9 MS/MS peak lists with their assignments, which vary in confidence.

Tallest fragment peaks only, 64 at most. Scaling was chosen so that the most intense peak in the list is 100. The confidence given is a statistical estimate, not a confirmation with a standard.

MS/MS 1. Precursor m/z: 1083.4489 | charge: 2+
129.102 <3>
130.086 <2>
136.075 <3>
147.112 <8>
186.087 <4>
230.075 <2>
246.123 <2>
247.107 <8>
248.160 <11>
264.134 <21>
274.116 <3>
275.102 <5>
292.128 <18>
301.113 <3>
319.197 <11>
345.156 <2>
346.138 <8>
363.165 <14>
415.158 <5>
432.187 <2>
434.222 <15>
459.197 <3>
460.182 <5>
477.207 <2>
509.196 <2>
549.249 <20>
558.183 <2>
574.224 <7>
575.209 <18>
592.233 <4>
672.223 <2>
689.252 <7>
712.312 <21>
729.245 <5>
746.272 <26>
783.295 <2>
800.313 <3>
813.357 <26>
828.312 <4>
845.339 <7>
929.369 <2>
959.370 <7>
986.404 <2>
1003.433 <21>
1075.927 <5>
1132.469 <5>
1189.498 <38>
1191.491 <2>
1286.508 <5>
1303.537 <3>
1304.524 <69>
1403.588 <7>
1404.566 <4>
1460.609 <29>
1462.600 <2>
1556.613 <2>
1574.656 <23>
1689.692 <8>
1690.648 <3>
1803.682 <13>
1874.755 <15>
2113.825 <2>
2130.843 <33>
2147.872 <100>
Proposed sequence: QYANDNGVDGEW[Trp->Kynurenin]TYDDATK
Estimated probability: 0.90
Mods: oxidation to kynurenine on W12
Molecular formula: C91H128N24O38
Cleavages seen: 17 of 18
Precursor neutral mass: 2164.883 Da
Ions assigned: 1304.524 is y11, 1189.498 is y10, 1460.609 is y13, 746.272 is b7-NH3, 813.357 is y7, 1574.656 is y14, 712.312 is y6, 1003.433 is y8, 264.134 is a2, 549.249 is y5, 575.209 is b5-NH3, 292.128 is b2, 1874.755 is y17, 434.222 is y4, 363.165 is b3, 248.160 is y2, 319.197 is y3, 346.138 is b3-NH3, 1689.692 is y15, 147.112 is y1, 1403.588 is y12, 574.224 is b5-H2O, 689.252 is b6-NH3, 845.339 is y15²⁺, 460.182 is b4-NH3, 275.102 is b2-NH3, 1132.469 is y9, 415.158 is int ANDN, 1286.508 is y11-H2O, 592.233 is b5, 186.087 is int AN, 274.116 is b2-H2O, 301.113 is int AND, 459.197 is b4-H2O, 136.075 is imm Y, 129.102 is y1-H2O, 130.086 is y1-NH3, 230.075 is int ND, 986.404 is y8-NH3, 929.369 is y17-NH3²⁺, 345.156 is b3-H2O, 477.207 is b4

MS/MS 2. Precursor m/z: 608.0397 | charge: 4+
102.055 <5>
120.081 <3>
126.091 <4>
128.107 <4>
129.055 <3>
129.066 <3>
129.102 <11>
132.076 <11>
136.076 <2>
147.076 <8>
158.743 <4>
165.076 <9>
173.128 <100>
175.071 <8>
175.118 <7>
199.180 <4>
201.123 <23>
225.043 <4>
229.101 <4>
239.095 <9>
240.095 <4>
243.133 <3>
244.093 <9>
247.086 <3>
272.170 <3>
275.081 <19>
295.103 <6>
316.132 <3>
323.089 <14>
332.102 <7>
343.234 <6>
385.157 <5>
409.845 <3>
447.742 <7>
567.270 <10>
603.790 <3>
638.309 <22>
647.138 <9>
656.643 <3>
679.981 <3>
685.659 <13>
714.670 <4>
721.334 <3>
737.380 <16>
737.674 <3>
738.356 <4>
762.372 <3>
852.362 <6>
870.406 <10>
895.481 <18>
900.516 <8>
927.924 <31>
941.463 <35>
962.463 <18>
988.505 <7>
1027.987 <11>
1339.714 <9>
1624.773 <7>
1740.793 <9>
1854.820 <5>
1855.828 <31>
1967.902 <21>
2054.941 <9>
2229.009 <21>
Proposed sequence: no reliable match
Precursor neutral mass: 2428.130 Da

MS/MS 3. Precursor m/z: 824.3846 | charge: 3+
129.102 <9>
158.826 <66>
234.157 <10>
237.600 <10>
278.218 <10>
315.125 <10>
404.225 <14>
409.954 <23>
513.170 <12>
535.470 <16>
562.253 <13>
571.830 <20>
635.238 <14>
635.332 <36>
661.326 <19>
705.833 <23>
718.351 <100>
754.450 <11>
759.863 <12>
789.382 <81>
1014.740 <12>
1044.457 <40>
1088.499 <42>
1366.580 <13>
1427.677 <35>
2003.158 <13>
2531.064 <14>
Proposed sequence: EGQLNGETNTPIEGNQAGDAAASAR
Estimated probability: 0.90
Mods: none
Molecular formula: C98H159N33O42
Cleavages seen: 7 of 24
Precursor neutral mass: 2470.132 Da
Ions assigned: 718.351 is y8, 789.382 is y9, 1088.499 is y12, 1044.457 is b10, 1427.677 is y15, 705.833 is y15-NH3²⁺, 661.326 is y7, 404.225 is y4, 315.125 is b3

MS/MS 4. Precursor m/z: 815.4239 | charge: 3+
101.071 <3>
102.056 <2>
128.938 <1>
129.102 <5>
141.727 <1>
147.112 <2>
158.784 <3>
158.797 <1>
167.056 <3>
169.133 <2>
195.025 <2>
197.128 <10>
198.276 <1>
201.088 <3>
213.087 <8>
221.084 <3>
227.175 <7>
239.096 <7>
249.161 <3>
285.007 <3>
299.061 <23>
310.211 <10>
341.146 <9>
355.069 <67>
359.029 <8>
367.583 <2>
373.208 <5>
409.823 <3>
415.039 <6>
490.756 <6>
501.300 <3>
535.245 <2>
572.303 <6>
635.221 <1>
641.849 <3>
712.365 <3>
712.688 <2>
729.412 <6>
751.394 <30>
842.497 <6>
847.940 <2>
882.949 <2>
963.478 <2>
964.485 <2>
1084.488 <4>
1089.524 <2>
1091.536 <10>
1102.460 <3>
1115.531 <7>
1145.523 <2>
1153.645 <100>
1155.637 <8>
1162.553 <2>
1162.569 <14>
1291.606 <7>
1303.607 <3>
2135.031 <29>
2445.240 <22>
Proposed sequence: VPLPSADAPN[Deamidated]QAEPDVLVEKPEK
Estimated probability: 0.80
Runners-up: VPLPSADAPNQ[Deamidated]AEPDVLVEKPEK 0.15
Precursor neutral mass: 2443.250 Da
Ions assigned for the leading candidate: 1153.645 is y10, 751.394 is b8, 2135.031 is y20, 1162.569 is b12, 197.128 is b2, 310.211 is b3, 1091.536 is b11, 341.146 is int PN[Deamidated]Q, 213.087 is int PN[Deamidated], 1291.606 is b13, 729.412 is y6, 842.497 is y7, 373.208 is y3, 129.102 is y1-H2O, 201.088 is int AE, 501.300 is y4, 641.849 is y11²⁺, 101.071 is imm Q, 964.485 is b10 13C, 963.478 is b10, 102.056 is imm E, 882.949 is y16²⁺, 169.133 is a2, 147.112 is y1

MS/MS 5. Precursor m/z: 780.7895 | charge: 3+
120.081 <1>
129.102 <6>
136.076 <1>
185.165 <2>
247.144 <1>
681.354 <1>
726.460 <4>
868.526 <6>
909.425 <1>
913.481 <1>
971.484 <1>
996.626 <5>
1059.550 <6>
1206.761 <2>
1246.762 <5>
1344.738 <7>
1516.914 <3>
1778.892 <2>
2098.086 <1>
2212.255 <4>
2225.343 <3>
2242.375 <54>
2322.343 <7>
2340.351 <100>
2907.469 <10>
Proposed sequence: RVPTTLSIKPLGAIS[Phospho]PVLNRK
Estimated probability: 0.55
Runners-up: something else 0.45
Precursor neutral mass: 2339.347 Da
Ions assigned: 2340.351 is p, 1344.738 is y12, 129.102 is y1-H2O, 868.526 is b8, 1246.762 is b12-NH3, 996.626 is b9, 726.460 is y6, 1516.914 is b15-H3PO4, 1206.761 is b11, 120.081 is b2-NH3²⁺

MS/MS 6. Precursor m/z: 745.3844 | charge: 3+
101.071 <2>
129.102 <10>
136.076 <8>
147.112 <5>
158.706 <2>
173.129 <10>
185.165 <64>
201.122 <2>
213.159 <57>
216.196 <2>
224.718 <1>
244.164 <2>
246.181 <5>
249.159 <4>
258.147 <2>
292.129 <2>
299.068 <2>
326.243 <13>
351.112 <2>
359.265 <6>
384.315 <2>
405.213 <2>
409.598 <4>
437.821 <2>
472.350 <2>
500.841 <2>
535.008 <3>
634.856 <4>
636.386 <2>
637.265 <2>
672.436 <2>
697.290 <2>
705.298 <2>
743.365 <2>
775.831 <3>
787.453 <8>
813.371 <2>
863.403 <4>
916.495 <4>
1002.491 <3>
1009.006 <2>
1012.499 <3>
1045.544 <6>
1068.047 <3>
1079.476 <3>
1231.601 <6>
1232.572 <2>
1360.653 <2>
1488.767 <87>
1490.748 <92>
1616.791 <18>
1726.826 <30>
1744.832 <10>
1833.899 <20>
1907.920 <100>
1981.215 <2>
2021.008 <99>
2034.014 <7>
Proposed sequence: VIIYQEKQ[Deamidated]GEEEDAEIIVK
Estimated probability: 0.80
Runners-up: VIIYQ[Deamidated]EKQGEEEDAEIIVK 0.15
Precursor neutral mass: 2233.131 Da
Ions assigned for the leading candidate: 1488.767 is y13, 185.165 is a2, 213.159 is b2, 326.243 is b3, 129.102 is y1-H2O, 136.076 is imm Y, 787.453 is y7, 359.265 is y3, 1045.544 is y9, 1231.601 is y11, 246.181 is y2, 147.112 is y1, 916.495 is y8, 1068.047 is y18²⁺, 1002.491 is y17-H2O²⁺, 1360.653 is y12, 672.436 is y6, 405.213 is int IYQ, 472.350 is y4, 101.071 is imm Q

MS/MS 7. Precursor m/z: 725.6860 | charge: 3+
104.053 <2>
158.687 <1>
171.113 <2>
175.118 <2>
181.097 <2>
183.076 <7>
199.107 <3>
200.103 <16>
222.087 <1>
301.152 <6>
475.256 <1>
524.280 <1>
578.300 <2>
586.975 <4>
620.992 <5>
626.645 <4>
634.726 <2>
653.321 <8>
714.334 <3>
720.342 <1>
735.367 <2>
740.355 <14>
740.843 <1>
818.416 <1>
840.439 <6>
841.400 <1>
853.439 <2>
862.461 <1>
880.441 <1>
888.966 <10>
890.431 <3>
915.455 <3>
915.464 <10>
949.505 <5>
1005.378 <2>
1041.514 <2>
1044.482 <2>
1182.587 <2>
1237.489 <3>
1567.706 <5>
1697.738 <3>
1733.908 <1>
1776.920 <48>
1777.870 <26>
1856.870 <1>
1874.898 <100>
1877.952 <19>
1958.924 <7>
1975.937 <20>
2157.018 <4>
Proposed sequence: AQTPPISSLPTS[Phospho]PSDEVGRR
Estimated probability: 0.65
Runners-up: AQTPPISSLPT[Phospho]SPSDEVGRR 0.10; AQTPPISS[Phospho]LPTSPSDEVGRR 0.10
Precursor neutral mass: 2174.036 Da
Ions assigned for the leading candidate: 1874.898 is y17, 1776.920 is y17-H3PO4, 1777.870 is y16, 1975.937 is y18, 1877.952 is y18-H3PO4, 200.103 is b2, 888.966 is y17-H3PO4²⁺, 915.464 is y8, 1958.924 is y18-NH3, 183.076 is b2-NH3, 840.439 is y16-H3PO4²⁺, 301.152 is b3, 1567.706 is y14, 199.107 is int TP, 175.118 is y1, 171.113 is int TP-CO, 181.097 is int TP-H2O, 735.367 is y14-H3PO4²⁺, 1182.587 is y11-H3PO4, 1856.870 is y17-H2O, 740.843 is y13²⁺, 818.416 is y7

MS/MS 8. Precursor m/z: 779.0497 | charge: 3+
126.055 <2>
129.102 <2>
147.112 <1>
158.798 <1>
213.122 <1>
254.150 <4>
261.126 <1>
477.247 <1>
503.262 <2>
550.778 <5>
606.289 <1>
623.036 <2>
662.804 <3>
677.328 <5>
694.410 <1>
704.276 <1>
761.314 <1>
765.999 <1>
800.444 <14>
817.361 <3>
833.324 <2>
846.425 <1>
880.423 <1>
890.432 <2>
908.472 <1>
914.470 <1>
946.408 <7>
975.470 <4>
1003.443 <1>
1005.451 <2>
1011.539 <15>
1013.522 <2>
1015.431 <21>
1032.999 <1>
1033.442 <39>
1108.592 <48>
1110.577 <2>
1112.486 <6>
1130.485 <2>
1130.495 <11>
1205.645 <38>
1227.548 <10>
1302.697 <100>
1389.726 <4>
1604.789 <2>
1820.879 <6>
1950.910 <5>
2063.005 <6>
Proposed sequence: N[Ammonia-loss]LSGEPRTRQDSPKPSGSGEPR
Estimated probability: 0.20
Runners-up: NLSGEPRTRQ[Ammonia-loss]DSPKPSGSGEPR 0.15; QLLSNGGYYGASQQLRSMFSK 0.05; something else 0.60
Precursor neutral mass: 2334.127 Da
Ions assigned for the leading candidate: 1011.539 is y10, 662.804 is b12²⁺, 1110.577 is y21-H2O²⁺, 914.470 is y9

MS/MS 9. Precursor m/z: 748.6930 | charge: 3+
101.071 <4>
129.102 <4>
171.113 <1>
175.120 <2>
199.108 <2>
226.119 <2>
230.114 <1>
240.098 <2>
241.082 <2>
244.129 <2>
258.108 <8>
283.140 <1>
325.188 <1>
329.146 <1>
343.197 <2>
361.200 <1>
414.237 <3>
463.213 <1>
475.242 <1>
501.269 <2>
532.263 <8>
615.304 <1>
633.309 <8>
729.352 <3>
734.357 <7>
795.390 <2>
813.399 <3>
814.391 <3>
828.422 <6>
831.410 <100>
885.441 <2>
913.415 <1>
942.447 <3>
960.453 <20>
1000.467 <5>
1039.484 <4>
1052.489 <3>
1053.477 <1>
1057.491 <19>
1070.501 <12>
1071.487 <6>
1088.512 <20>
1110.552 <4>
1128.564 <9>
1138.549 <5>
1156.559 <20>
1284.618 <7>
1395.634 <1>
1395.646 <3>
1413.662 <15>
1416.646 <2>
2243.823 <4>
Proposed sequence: KKS[Phospho]LIDQFFGVEFETTM[Oxidation]K
Estimated probability: 0.50
Runners-up: something else 0.50
Precursor neutral mass: 2243.057 Da
Ions assigned: 1057.491 is y9, 1000.467 is y8, 129.102 is b2²⁺, 101.071 is imm Q, 1039.484 is y9-H2O

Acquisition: Sample source (organism): Homo sapiens. For digestion, trypsin was used. Which instrument? Q Exactive Plus. Peaks come from MaxQuant's processed lists, in which most multiply charged fragments are given as 1+.